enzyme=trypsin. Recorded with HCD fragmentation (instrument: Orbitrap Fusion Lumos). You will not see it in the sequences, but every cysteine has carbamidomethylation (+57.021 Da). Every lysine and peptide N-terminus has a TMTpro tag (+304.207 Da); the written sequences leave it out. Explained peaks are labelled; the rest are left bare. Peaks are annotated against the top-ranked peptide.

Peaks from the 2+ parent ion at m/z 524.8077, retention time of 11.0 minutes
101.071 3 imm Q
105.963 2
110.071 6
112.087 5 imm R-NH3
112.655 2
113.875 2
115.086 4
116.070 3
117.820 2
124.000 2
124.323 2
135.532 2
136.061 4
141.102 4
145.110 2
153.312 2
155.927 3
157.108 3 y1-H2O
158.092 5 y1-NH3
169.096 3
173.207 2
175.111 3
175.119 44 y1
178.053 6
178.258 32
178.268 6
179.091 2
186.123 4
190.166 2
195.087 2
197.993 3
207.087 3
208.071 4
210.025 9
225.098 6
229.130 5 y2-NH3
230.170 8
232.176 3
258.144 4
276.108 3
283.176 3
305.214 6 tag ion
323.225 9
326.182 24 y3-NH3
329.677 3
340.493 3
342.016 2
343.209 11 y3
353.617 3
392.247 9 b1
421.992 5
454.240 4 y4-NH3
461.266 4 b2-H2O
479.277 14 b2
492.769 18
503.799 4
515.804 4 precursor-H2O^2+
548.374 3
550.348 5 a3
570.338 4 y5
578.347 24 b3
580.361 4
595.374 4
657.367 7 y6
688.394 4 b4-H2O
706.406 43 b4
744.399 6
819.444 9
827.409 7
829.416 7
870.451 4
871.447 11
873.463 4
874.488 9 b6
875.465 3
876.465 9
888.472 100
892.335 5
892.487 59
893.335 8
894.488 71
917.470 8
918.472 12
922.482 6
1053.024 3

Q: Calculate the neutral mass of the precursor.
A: 1047.601 Da, obtained as 2 × (m/z − 1.00728).

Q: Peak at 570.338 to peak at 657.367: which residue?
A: The gap amounts to 87.029; the matching residue is serine (S) at residue mass 87.032.

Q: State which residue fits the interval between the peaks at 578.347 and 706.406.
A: Gap of 128.059 observed, consistent with residue mass 128.059 for glutamine (Q).

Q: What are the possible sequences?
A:
* SSVQPAR | 0.98

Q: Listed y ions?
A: y1, y3, y5 and y6.

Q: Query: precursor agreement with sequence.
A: The m/z calculates to 524.8072, so the error is +1.0 ppm.

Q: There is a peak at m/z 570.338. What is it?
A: Ion: y5. m/z: 570.338. Corresponds to the last 5 residues (VQPAR), charge 1+.